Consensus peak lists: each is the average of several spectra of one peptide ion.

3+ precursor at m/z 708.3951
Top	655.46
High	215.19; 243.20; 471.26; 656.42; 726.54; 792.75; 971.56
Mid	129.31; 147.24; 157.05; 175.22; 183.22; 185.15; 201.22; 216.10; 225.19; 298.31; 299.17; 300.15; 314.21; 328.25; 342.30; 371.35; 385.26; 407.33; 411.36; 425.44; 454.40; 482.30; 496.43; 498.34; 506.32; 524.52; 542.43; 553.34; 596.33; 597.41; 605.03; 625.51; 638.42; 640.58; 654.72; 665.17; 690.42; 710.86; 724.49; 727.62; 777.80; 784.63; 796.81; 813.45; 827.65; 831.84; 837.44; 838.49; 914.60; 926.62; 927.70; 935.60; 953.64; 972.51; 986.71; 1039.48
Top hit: ELLSVIEAALLGSTAPSPAQR
Conf.: high
PTMs: none
Elemental formula: C93H159N25O31
Bonds covered: 8 of 20
Peaks accounted for: 175.22 y1, 215.19 a2, 225.19 b2-H2O, 243.20 b2, 454.40 y4-NH3, 471.26 y4, 542.43 b5, 655.46 y6 or b6, 690.42 b14-H2O^2, 784.63 b7, 914.60 y9, 926.62 b9, 927.70 b9 13C, 953.64 y10-H2O, 971.56 y10, 972.51 y10 13C

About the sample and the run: The sample originates from Zea mays. Spectra were acquired by HCD fragmentation. The fragment scans are low resolution (about ±0.5 m/z).